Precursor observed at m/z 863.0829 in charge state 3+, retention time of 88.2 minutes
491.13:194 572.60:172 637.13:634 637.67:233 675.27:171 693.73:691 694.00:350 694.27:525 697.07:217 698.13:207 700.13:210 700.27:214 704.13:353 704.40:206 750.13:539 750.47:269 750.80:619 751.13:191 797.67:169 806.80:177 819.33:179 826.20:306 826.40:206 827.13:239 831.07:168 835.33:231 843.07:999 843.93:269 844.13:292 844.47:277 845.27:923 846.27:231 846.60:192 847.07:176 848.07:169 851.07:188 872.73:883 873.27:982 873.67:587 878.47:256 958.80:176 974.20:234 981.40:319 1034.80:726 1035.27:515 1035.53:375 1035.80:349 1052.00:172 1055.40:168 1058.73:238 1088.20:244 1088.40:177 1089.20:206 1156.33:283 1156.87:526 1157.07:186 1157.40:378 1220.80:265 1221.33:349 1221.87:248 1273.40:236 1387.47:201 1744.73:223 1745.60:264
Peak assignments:
974.20  y8
1088.40  y9
981.40  b6
693.73  b9²⁺
750.80  b10²⁺
1744.73  b12
873.27  b12²⁺
1034.80  b15²⁺
1156.87  b17²⁺
1221.33  b18²⁺
826.40  y7-NH3
1745.60  b12 iso1
Sequences that fit:
1) [+304.2071]-DQQSAFYEILNMPNLNEEQ, fairly high, 90%
Mods: a TMTpro tag on the N-terminus
Molecular formula: C106[13C]7H172N26[15N]2O39S
Protein match: Immunoglobulin G-binding protein A (spa, P38507)
Location: 103-121
Neutral mass: 2586.227 Da
Specificity: one end was not made by the enzyme
Stretches of unproven order: D1-F6, Y7-I9, P13-L15, N16-E17

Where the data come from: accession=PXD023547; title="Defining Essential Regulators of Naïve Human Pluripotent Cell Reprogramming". Organism: Homo sapiens. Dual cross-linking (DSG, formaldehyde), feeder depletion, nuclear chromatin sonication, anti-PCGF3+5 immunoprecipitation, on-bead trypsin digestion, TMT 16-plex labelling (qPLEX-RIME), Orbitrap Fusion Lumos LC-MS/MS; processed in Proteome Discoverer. Sample conditions: material: pluripotent stem cell chromatin; extract: anti-PCGF3+5 chromatin immunoprecipitation (RIME). Digestion protease: trypsin. Note that the data were acquired on Orbitrap Fusion Lumos with CID fragmentation. Fragment m/z values are accurate only to about 0.5.